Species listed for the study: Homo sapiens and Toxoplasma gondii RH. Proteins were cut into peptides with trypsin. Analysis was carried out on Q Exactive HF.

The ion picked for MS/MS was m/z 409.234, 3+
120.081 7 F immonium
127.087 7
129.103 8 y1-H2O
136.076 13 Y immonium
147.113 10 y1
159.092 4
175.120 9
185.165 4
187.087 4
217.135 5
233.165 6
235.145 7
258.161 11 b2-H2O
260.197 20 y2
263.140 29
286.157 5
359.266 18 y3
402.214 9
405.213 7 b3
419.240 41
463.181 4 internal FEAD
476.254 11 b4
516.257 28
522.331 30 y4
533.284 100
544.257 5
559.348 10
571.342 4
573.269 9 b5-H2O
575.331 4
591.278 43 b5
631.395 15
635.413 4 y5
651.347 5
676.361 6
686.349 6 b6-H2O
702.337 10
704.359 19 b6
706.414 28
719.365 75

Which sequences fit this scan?
  KFEADLYVLK | 0.99

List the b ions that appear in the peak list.
b3, b4, b5 and b6.

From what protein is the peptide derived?
Elongation factor Tu (BN1205_072470, B9PLT1, Toxoplasma gondii), residues 460 to 469.